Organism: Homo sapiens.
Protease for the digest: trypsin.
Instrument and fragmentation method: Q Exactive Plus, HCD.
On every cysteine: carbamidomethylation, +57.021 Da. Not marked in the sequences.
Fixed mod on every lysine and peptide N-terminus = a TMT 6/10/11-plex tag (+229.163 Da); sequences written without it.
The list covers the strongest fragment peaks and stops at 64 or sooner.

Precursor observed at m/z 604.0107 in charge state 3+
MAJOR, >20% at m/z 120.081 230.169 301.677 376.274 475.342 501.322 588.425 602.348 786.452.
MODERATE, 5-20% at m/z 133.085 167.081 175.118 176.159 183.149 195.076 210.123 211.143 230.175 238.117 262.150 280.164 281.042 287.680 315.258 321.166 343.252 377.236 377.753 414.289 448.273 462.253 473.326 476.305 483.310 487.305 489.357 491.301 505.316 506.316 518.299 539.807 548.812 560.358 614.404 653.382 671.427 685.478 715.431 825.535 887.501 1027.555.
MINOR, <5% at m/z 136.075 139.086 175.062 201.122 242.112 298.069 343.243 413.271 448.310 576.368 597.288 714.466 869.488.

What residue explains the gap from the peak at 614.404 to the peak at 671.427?
Difference 57.023, in line with glycine (G) (residue mass 57.021).

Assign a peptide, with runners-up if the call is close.
LASLGDTAS[+79.9663]PLVK (very high, 99%)

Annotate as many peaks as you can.
y1+ at 376.274 | y2+ at 475.342 | tag ion at 230.169 | b6+ at 786.452 | b3+ at 501.322 | y3+ at 588.425 | int PL-CO at 183.149 | b1+ at 343.252 | b5+ at 671.427 | y4+ at 685.478 | b7+ at 887.501 | b2+ at 414.289 | int PL at 211.143 | b9-H3PO4+ at 1027.555 | a3+ at 473.326 | b4+ at 614.404 | y5-H3PO4++ at 377.753 | a1+ at 315.258 | b3-H2O+ at 483.310 | y6-H3PO4+ at 825.535 | int SL at 201.122 | b7-H2O+ at 869.488 | y4++ at 343.243 | y6-H3PO4++ at 413.271

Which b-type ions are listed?
b1, b2, b3, b4, b5, b6 and b7.

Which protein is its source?
Rho GTPase-activating protein 11A (ARHGAP11A, Q6P4F7), residues 860 to 872.